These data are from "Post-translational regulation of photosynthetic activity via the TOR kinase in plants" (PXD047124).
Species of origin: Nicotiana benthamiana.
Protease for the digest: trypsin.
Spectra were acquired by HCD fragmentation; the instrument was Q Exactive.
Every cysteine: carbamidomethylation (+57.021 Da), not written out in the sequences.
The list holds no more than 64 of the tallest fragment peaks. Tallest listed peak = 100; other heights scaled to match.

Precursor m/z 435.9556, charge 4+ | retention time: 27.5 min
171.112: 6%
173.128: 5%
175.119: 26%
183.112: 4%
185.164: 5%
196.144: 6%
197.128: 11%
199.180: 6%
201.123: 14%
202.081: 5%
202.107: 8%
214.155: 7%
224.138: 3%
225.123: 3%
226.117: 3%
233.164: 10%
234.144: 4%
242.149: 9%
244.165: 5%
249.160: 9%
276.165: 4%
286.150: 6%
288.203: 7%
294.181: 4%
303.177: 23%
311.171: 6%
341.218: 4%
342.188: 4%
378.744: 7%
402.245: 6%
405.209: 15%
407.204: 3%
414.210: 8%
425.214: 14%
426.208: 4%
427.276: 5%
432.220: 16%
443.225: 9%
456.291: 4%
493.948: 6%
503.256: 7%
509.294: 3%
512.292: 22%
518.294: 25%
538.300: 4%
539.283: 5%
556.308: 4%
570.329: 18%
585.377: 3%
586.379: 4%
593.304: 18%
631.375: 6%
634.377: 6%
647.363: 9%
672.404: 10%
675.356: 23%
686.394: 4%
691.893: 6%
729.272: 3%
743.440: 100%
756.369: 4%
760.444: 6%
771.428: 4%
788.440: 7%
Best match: QISNLQQSISDAEQR and an aluminium ion in place of three protons (+23.958 Da), position not fixed by the fragments (90%)
Precursor neutral mass: 1739.793 Da
Peak assignments:
171.112: 6% = none
173.128: 5% = none
175.119: 26% = y1
183.112: 4% = none
185.164: 5% = none
196.144: 6% = none
197.128: 11% = none
199.180: 6% = none
201.123: 14% = none
202.081: 5% = none
202.107: 8% = none
214.155: 7% = a2
224.138: 3% = b2-H2O
225.123: 3% = b2-NH3
226.117: 3% = none
233.164: 10% = none
234.144: 4% = none
242.149: 9% = b2
244.165: 5% = none
249.160: 9% = none
276.165: 4% = none
286.150: 6% = y2-NH3
288.203: 7% = none
294.181: 4% = none
303.177: 23% = y2
311.171: 6% = b3-H2O
341.218: 4% = none
342.188: 4% = none
378.744: 7% = none
402.245: 6% = none
405.209: 15% = none
407.204: 3% = none
414.210: 8% = y3-H2O
425.214: 14% = b4-H2O
426.208: 4% = none
427.276: 5% = none
432.220: 16% = y3
443.225: 9% = b4
456.291: 4% = none
493.948: 6% = none
503.256: 7% = y4
509.294: 3% = none
512.292: 22% = none
518.294: 25% = none
538.300: 4% = b5-H2O
539.283: 5% = b5-NH3
556.308: 4% = b5
570.329: 18% = none
585.377: 3% = none
586.379: 4% = none
593.304: 18% = none
631.375: 6% = none
634.377: 6% = none
647.363: 9% = none
672.404: 10% = none
675.356: 23% = none
686.394: 4% = none
691.893: 6% = none
729.272: 3% = y6
743.440: 100% = none
756.369: 4% = none
760.444: 6% = none
771.428: 4% = none
788.440: 7% = none